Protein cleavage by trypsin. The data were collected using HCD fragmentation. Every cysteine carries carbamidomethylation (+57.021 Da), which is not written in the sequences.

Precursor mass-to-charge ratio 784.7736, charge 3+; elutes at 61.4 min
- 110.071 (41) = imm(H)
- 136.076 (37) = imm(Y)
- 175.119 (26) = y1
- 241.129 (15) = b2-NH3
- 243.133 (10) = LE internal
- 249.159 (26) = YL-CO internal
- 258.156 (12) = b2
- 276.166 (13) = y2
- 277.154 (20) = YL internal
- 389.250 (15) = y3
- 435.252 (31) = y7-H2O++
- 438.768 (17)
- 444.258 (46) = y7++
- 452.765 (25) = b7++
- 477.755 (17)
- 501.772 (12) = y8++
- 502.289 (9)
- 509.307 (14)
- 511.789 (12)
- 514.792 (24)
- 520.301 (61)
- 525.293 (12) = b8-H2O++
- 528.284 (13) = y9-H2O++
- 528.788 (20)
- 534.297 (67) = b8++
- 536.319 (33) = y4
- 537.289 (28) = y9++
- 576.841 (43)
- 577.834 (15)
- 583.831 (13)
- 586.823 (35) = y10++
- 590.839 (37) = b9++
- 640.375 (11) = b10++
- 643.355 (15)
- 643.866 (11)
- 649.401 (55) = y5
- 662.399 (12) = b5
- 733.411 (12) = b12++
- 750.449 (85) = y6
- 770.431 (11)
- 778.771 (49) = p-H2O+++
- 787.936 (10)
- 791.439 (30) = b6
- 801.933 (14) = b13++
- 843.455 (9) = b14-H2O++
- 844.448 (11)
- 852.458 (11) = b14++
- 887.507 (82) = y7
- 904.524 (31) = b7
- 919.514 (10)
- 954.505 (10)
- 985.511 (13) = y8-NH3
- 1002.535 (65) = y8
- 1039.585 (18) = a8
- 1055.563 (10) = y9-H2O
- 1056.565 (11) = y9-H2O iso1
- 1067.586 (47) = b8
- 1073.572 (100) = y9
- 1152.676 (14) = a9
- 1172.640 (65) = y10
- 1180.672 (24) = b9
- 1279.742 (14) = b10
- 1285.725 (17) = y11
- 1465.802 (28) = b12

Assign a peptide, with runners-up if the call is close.
TRKYLELYIVADHTLFLTR, 0.99

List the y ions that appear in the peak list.
y1, y2, y3, y4, y5, y6, y7, y8, y9, y10 and y11.